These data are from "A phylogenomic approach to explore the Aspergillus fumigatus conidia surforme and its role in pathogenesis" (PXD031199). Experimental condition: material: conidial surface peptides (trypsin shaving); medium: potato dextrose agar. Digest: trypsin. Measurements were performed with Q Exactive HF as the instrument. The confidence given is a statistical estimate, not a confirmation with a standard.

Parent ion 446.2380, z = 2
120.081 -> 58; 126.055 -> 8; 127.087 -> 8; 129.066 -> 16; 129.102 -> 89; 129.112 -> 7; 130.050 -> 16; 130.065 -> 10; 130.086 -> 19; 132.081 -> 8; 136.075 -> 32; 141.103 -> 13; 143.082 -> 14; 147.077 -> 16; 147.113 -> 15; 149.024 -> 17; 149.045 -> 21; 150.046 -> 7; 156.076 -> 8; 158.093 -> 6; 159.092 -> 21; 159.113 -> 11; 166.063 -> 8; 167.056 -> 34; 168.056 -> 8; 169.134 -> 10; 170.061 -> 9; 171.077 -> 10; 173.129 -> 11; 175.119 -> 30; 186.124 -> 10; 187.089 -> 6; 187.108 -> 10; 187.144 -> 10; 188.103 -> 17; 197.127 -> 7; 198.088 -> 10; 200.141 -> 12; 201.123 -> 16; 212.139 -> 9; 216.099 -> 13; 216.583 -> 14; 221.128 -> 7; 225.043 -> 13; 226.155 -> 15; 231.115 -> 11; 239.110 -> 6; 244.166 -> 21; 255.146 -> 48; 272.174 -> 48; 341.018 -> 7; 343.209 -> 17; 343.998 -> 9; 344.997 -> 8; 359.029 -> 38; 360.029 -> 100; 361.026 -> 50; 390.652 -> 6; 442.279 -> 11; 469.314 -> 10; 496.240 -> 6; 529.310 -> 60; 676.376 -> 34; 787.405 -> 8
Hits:
  SGAFSVPAR, probability 0.98
Mods: none | Mass error: +0.5 ppm | Intensity explained: 22% | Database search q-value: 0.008 | Measured neutral mass: 890.461 Da | Order taken from the database: S1-A3, P7-A8
Annotation:
120.081  imm. F
129.112  imm. R
158.093  y1-NH3
175.119  y1
188.103  a3
198.088  b3-H2O
216.099  b3
343.209  y3
442.279  y4
529.310  y5
676.376  y6
787.405  y8-NH3